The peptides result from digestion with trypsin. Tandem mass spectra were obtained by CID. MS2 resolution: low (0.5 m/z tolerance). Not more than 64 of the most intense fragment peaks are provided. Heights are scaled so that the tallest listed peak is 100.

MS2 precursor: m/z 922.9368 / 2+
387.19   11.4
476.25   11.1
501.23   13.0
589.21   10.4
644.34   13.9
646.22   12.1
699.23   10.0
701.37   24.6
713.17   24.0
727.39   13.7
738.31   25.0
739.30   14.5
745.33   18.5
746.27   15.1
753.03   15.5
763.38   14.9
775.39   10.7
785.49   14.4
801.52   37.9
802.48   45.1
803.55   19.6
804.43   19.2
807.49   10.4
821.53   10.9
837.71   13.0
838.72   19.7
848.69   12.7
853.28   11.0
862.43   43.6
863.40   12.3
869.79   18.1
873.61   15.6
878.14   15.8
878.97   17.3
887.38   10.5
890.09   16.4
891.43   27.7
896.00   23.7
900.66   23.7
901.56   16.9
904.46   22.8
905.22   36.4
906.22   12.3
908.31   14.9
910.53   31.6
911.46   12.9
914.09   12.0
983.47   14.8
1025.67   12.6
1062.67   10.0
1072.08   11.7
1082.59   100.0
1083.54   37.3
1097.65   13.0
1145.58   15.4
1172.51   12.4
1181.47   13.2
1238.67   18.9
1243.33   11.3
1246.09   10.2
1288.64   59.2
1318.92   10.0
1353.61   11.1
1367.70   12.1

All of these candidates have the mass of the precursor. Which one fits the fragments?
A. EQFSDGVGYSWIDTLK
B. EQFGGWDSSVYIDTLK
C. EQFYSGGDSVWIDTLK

EQFSDGVGYSWIDTLK, choice A. Totals of matched b and y ions: 11 for A, 3 for B and 3 for C.

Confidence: 0.99
Annotated peaks: y4 = 476.25; y6 = 775.39; y7 = 862.43; y8 = 1025.67; y9 = 1082.59; y10 = 1181.47; y11 = 1238.67; y12 = 1353.61; b7 = 763.38; b9 = 983.47; b3-H2O = 387.19; b6-H2O = 646.22; b7-H2O = 745.33; b8-H2O = 802.48; b5-H2O or y5 = 589.21; precursor-H2O²⁺ = 914.09; b8-H2O 13C = 803.55; y7 13C = 863.40; y9 13C = 1083.54